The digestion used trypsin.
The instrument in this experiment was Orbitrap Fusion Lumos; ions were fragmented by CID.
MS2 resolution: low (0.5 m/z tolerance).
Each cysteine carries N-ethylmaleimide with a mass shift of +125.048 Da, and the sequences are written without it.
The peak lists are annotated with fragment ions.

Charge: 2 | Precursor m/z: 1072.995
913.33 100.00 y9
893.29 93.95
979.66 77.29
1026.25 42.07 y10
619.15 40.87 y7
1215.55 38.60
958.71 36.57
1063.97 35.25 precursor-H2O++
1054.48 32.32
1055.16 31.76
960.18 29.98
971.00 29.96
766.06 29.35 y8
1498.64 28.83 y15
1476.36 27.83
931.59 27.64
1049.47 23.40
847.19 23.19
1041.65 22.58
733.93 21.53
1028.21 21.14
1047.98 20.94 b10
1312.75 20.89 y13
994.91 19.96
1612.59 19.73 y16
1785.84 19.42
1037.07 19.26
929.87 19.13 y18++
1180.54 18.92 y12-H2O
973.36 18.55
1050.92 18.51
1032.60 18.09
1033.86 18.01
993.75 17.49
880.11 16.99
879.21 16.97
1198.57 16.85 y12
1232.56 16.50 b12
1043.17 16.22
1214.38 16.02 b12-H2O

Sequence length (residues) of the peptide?
21 residues long.

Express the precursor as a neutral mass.
M = (m/z − 1.00728) × 2 = 2143.975 Da.

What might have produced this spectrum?
ANTDMNGENTAIFFGLSGTGK
Probability: 0.99
Other contenders: nothing close

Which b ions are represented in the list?
b10 and b12.